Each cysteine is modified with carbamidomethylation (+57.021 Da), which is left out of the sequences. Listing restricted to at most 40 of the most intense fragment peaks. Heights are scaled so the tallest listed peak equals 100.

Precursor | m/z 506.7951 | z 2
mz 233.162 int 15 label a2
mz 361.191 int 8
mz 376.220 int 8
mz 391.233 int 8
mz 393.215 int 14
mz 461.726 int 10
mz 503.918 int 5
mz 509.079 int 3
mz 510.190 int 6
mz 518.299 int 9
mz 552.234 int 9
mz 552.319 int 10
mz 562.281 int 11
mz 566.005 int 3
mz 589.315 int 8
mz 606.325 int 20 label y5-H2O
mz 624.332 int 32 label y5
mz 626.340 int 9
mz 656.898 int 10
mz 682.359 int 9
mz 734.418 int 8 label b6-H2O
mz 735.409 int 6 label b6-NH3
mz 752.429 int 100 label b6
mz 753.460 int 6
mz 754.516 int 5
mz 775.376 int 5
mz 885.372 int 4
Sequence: IFKVTYNK, probability 90%
Modifications: none | Chemical formula: C49H77N11O12 | Monoisotopic mass: 1011.5753 Da | Mass error: +0.3 ppm | Explained intensity: 53% | Cleavages seen: 2 of 7 | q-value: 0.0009 | From protein: Leucyl/phenylalanyl-tRNA--protein transferase (aat, A5FJI6) | Residues: 81-88 | Protein's organism: Flavobacterium johnsoniae | Observed mass: 1011.576 Da | Residues whose order the peaks leave open: I1-K3, V4-Y6, N7-K8

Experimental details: The sample was prepared from Flavobacterium johnsoniae. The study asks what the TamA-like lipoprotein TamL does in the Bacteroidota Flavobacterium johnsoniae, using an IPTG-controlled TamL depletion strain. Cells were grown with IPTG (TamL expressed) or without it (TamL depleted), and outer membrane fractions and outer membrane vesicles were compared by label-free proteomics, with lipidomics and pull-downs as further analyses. Experimental condition: medium: CYE medium. Peptides were generated by digestion with trypsin. The instrument used was timsTOF Pro.